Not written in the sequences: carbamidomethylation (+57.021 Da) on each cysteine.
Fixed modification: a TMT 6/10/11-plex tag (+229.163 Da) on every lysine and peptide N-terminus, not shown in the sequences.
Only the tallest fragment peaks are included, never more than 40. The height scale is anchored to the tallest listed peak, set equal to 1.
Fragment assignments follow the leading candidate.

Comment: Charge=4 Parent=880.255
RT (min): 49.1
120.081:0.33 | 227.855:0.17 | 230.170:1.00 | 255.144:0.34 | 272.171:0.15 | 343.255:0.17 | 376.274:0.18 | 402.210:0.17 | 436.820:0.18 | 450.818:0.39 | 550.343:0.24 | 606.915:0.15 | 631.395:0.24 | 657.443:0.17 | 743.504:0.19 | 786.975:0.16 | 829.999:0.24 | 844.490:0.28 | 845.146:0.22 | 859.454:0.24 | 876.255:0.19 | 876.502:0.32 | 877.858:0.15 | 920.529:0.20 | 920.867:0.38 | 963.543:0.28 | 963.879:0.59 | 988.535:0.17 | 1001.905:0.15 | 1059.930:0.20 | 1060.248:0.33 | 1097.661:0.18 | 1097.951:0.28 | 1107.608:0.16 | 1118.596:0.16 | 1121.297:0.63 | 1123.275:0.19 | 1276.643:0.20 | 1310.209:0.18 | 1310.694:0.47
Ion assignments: {"y2": 272.171, "y5": 631.395, "b1": 343.255, "b4++": 450.818, "y2-NH3": 255.144, "y3-NH3": 402.210, "immonium F": 120.081, "intact tag": 230.170}
Likeliest peptide: LSLKPTLTEESVKESAEVEEIVFPR - uncertain
Observed mass: 3516.991 Da

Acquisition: Origin (species): Homo sapiens. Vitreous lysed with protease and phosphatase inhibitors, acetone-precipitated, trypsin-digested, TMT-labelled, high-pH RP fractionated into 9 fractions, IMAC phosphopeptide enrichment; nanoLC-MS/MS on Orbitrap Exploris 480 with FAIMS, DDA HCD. Sample conditions: material: vitreous humor. Enzyme: trypsin. For these measurements the instrument was Orbitrap Exploris 480 and fragmentation was done by HCD.